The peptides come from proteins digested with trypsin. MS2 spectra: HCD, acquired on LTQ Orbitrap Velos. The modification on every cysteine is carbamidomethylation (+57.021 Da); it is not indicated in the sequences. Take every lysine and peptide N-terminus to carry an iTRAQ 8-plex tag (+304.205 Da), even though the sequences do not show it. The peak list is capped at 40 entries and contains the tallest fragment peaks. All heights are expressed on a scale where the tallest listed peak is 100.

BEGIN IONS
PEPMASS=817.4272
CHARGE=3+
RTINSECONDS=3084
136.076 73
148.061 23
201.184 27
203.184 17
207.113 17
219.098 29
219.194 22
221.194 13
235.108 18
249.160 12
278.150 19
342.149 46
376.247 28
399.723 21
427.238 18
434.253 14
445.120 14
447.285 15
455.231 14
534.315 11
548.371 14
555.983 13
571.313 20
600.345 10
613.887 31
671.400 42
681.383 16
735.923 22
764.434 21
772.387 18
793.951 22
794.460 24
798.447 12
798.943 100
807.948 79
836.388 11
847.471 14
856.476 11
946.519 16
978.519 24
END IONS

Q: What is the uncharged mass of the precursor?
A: 2449.260 Da, the result of (m/z minus 1.00728) times 3.

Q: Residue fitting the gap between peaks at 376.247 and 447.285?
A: The peaks are 71.038 apart, matching alanine (A) with residue mass 71.037.

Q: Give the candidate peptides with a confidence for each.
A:
1) AASFLKDEGSPPM[Oxidation]LYAE (secure, 99%)

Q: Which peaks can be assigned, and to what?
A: b10-H2O(2+) 798.943; b10(2+) 807.948; Y immonium 136.076; int(PPM[Oxidation]) 342.149; b7(2+) 671.400; b6(2+) 613.887; y2 219.098; b1 376.247; b13(2+) 978.519; b5 794.460; y1 148.061; b8(2+) 735.923; b9(2+) 764.434; int(SF) 235.108; y7-CH4SO 772.387; int(SF-CO) 207.113; b4 681.383; b2 447.285; int(PPM[Oxidation]L) 455.231; b11-H2O(2+) 847.471; y7 836.388; b3 534.315; b11(2+) 856.476

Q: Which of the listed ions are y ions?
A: y1, y2 and y7.